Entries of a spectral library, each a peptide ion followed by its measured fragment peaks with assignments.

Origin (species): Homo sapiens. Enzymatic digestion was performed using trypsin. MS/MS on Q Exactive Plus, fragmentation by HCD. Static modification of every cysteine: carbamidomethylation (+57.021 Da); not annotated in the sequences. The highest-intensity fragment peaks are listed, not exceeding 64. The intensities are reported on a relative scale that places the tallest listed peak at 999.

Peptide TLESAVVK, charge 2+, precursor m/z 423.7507
101.071, 123
102.055, 40 Imm-E
110.071, 36
120.081, 27
129.066, 54
129.102, 241 y1-H2O
130.086, 193 y1-NH3
133.043, 25
136.076, 152
142.123, 32
143.118, 73 int. AV-CO
147.113, 476 y1
155.081, 25
157.134, 37
161.092, 27
169.133, 33
171.113, 27 int. AV
173.092, 33
175.119, 104
187.144, 999 a2
201.123, 51
215.139, 144 b2
226.118, 29
229.118, 27
240.098, 101
243.133, 27 int. LE
244.093, 34
244.165, 26
246.181, 165 y2
249.159, 366
258.144, 71 int. SAV
260.197, 125
270.108, 55 int. ESA-H2O
277.154, 51
286.139, 23
288.119, 114 int. ESA
288.203, 25
319.140, 24
325.187, 29
329.173, 24
339.202, 26
341.181, 58
345.250, 42 y3
353.182, 30
359.192, 64
369.176, 64
371.229, 24
387.187, 114 int. ESAV
416.285, 26 y4
434.236, 39
458.256, 37
459.256, 38
462.266, 189
490.287, 44
503.319, 116 y5
575.350, 46
603.371, 27
614.351, 69 y6-H2O
632.361, 337 y6
646.389, 59
671.372, 38
735.372, 31
745.444, 49 y7
775.421, 29
Probability: 99%